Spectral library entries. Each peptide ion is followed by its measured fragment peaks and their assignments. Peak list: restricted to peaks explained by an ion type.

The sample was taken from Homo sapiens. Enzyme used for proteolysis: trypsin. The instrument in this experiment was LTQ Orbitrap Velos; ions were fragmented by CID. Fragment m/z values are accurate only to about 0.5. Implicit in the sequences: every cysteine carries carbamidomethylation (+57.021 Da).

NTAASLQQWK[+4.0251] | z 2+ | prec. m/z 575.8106
199.04; 111 <b2-NH3> | 216.06; 362 <b2> | 269.14; 117 <b3-H2O> | 337.14; 201 <y2> | 358.17; 142 <b4>
427.19; 115 <b5-H2O> | 447.11; 117 <y3-H2O> | 518.85; 147 <y9++> | 530.20; 204 <a6> | 540.16; 440 <b6-H2O>
593.24; 304 <y4> | 706.39; 210 <y5> | 793.37; 979 <y6> | 864.36; 999 <y7> | 935.45; 702 <y8>
1000.34; 158 <b9>
Reliability: 99%

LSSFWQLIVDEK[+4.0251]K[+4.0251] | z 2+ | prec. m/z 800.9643
527.28; 339 <y4> | 604.21; 297 <b5-NH3> | 626.37; 680 <y5> | 627.32; 335 <y5 M+1> | 657.46; 371 <y10++>
701.12; 509 <y11++> | 731.34; 301 <b6-H2O> | 739.46; 829 <y6> | 744.55; 472 <y12++> | 852.49; 999 <y7>
853.54; 451 <y7 M+1> | 957.51; 346 <b8-H2O> | 975.42; 247 <b8> | 980.59; 757 <y8> | 981.61; 572 <y8 M+1>
1166.59; 768 <y9> | 1167.65; 440 <y9 M+1>
Reliability: 99%